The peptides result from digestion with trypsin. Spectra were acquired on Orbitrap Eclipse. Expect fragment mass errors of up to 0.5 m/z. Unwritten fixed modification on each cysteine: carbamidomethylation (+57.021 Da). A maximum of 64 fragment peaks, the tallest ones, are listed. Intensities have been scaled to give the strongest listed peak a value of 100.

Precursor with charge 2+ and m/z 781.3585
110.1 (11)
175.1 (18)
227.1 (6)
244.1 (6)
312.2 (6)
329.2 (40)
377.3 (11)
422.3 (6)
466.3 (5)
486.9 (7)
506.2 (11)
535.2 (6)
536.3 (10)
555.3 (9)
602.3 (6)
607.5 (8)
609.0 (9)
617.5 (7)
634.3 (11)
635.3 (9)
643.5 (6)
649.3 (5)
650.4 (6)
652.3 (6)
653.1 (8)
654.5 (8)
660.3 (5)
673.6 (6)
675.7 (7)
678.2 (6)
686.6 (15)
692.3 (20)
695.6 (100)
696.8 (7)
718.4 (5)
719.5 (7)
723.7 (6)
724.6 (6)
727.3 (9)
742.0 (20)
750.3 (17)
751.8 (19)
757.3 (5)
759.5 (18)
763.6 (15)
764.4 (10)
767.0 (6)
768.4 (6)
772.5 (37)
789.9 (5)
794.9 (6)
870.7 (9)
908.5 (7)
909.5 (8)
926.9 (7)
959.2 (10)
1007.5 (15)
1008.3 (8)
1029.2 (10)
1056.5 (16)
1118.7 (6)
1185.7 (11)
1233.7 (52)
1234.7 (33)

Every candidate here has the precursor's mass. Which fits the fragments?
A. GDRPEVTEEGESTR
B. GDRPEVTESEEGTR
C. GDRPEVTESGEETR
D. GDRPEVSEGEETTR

D, sequence GDRPEVSEGEETTR. The matched b and y ions number 12 for A, 11 for B, 11 for C and 17 for D.

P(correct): 99%
Annotated peaks:
175.1  y1
312.2  b3-NH3
329.2  b3
377.3  y3
506.2  y4
555.3  b5
654.5  b6
686.6  y12-H2O²⁺
692.3  y6
695.6  y12²⁺
772.5  precursor-H2O²⁺
908.5  y8
909.5  b9-H2O
1007.5  y9
1008.3  y9 13C
1056.5  b10
1118.7  y10-H2O
1185.7  b11
1233.7  y11
1234.7  y11 13C